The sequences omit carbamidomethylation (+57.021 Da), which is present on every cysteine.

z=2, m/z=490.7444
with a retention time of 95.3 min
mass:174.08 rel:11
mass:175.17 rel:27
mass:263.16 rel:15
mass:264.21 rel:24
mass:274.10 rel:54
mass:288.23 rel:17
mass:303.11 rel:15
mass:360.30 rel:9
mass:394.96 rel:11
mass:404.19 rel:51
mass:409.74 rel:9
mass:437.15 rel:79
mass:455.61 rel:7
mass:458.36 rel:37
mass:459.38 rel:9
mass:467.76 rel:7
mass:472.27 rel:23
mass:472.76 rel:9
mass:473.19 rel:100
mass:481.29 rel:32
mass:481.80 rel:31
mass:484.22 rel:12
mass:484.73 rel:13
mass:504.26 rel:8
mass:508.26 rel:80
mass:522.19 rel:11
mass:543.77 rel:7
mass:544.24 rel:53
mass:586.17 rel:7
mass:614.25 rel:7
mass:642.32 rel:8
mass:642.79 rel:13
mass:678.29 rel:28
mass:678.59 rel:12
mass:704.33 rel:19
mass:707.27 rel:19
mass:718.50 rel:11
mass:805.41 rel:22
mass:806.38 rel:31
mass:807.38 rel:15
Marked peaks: y1 175.17, y2 274.10, y3 437.15, y4 508.26, y6 678.29, y7 807.38, y7²⁺ 404.19, b1 174.08, b2 303.11, b4 473.19, b5 544.24, b6 707.27, b7 806.38, prec-H2O²⁺ 481.80
Suggested sequence: (ac)-MEGLAYVR - near certain
Modified residues: acetylation on the N-terminus | Formula: C43H69N11O13S | Precursor mass error: -5.6 ppm | Explained intensity: 63% | Bond coverage: 6 of 7 | Neutral mass: 979.474 Da | Order taken from the database: G3-L4

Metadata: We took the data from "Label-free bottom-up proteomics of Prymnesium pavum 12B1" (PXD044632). Source species: Prymnesium parvum. The sample: strain: 12B1; material: lyophilized cell pellet; extract: tryptic peptides (urea/SDS lysate). Proteins were subjected to digestion with trypsin. MS/MS on Orbitrap Fusion, fragmentation by CID. Fragment masses are of low resolution, good to about 0.5 m/z.